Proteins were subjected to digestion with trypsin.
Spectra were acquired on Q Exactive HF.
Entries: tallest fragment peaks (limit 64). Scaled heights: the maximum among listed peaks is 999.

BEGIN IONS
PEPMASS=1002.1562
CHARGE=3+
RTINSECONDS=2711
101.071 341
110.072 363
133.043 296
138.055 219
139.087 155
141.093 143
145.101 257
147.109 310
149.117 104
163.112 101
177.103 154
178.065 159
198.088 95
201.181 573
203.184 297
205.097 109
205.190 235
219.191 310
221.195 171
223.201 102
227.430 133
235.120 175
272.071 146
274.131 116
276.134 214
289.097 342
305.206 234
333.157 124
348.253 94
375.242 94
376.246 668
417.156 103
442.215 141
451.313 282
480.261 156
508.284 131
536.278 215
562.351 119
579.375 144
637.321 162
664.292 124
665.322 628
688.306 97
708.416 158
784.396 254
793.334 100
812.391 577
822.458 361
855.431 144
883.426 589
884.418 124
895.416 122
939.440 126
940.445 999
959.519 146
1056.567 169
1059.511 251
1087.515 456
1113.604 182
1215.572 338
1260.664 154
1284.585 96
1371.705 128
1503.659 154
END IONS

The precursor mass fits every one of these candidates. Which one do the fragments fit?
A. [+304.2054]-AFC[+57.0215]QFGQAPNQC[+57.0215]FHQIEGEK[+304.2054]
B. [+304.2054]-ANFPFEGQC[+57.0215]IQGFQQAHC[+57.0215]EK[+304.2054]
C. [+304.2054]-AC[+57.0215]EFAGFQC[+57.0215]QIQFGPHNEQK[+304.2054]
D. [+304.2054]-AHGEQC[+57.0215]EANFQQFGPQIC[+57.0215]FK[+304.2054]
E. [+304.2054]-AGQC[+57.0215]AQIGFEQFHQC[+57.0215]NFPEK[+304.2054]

Answer: C
b and y ions with a match: 2 for A, 2 for B, 17 for C, 2 for D and 3 for E.

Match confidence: near certain, 99%
Peak assignments: 451.313 = y1, 579.375 = y2, 708.416 = y3, 822.458 = y4, 959.519 = y5, 480.261 = y5^2, 1056.567 = y6, 1260.664 = y8, 376.246 = b1, 536.278 = b2, 665.322 = b3, 812.391 = b4, 883.426 = b5, 940.445 = b6, 1087.515 = b7, 1215.572 = b8, 1503.659 = b10, 562.351 = y2-NH3, 348.253 = a1, 508.284 = a2, 637.321 = a3, 784.396 = a4, 855.431 = a5, 177.103 = int GF-CO, 205.097 = int GF, 235.120 = int PH, 276.134 = int FQ, 289.097 = int QC[+57.0215], 417.156 = int QC[+57.0215]Q, 101.071 = immonium Q, 110.072 = immonium H, 133.043 = immonium C(cam)